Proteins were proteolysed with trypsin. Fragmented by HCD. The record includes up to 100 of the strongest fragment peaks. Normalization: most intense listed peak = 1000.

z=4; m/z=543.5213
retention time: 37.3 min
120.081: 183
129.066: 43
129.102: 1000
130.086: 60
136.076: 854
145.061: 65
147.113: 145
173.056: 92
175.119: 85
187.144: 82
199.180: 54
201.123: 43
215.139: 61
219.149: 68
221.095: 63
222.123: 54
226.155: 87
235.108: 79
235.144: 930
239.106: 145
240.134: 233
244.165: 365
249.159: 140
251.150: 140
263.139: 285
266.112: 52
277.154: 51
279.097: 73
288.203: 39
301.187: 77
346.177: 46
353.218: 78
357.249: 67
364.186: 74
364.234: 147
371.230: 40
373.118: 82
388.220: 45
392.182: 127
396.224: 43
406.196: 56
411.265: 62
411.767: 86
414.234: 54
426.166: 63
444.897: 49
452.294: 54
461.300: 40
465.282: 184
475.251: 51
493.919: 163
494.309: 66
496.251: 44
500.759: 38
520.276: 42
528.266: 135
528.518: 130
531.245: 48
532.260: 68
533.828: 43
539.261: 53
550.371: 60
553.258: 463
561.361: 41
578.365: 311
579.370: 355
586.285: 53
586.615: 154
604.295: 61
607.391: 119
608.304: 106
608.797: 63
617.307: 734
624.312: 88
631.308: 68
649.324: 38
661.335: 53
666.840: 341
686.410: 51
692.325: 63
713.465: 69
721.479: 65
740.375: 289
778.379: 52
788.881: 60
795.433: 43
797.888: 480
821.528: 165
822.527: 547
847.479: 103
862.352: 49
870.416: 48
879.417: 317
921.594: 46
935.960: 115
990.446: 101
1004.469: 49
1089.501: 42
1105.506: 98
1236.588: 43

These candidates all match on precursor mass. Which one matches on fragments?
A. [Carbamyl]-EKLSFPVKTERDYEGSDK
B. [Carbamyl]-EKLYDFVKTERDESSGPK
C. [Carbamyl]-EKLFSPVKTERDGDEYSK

Choice B, [Carbamyl]-EKLYDFVKTERDESSGPK.

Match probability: 0.99
What each peak is:
- y(1)-H2O, 129.102
- Imm-Y, 136.076
- y(11)++, 617.307
- y(14)++, 797.888
- y(10)++, 553.258
- y(2), 244.165
- y(12)++, 666.840
- y(15)++, 879.417
- y(13)++, 740.375
- Imm-F, 120.081
- y(13)+++, 493.919
- y(15)+++, 586.615
- y(1), 147.113
- int. LY-CO, 249.159
- int. LYD, 392.182
- y(11)-H2O++, 608.304
- y(10), 1105.506
- b(1), 173.056
- y(16)+++, 624.312
- y(2)-H2O, 226.155
- y(3), 301.187
- int. YD, 279.097
- y(14)+++, 532.260
- a(1), 145.061
- y(11)-NH3++, 608.797
- b(5), 692.325
- int. YDF, 426.166
- y(6), 604.295
- y(1)-NH3, 130.086
- y(14)-H2O++, 788.881
- b(3), 414.234
- prec-NH3++++, 539.261
- y(6)-H2O, 586.285
- int. LY, 277.154
- y(5), 475.251
- y(12)+++, 444.897
- y(9), 1004.469
- y(15)-H2O++, 870.416
- y(4), 388.220
- b(3)-H2O, 396.224
- int. KLYD, 520.276